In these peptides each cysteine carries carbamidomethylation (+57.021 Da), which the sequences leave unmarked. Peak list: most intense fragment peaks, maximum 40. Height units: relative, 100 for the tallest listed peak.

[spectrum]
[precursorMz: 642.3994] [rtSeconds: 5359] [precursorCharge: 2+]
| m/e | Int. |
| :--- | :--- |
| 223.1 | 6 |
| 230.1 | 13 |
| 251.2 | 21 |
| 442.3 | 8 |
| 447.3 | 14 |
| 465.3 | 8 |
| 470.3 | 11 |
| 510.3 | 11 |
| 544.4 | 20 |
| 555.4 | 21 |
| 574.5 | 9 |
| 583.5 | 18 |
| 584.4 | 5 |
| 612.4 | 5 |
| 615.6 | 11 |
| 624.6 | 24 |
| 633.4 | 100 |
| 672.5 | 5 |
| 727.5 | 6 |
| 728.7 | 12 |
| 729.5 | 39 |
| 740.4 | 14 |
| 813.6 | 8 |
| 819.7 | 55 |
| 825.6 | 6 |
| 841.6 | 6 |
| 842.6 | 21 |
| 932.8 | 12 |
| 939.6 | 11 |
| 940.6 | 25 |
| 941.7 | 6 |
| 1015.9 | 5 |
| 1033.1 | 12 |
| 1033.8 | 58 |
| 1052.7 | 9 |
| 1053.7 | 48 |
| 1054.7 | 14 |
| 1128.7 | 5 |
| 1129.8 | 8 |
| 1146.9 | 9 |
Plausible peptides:
1. HLTIPVIGIGAGK(+8) (99%)
PTMs: a heavy SILAC label on K13
Formula: C53[13C]6H102N14[15N]2O15
Theoretical neutral mass: 1282.7853 Da
Intensity explained: 49%
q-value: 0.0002
Source protein: 3-methyl-2-oxobutanoate hydroxymethyltransferase (panB, A6QK86)
Taxon: Staphylococcus aureus
Observed mass: 1282.784 Da
Order not fixed by the main ion series: P5-I7, G8-G12
Fragment ions:
prec-18^2 633.4
y11 1033.8
y9 819.7
b2 251.2
b5-18 544.4
b4-18 447.3
y10 932.8
y6 510.3
y12 1146.9
b12 1129.8
b8-18 813.6
b4 465.3
a2 223.1
y12-18 1128.7
y11-18 1015.9

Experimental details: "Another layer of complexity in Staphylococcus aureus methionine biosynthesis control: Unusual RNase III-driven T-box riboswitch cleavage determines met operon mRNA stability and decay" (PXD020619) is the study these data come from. Sample from Staphylococcus aureus subsp. aureus str. Newman. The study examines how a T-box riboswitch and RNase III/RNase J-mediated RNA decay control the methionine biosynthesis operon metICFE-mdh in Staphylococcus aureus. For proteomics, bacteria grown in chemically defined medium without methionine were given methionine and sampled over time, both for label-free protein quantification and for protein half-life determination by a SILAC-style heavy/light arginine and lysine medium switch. Digestion was done with trypsin. Fragmentation method: CID. Fragment m/z values are accurate only to about 0.5.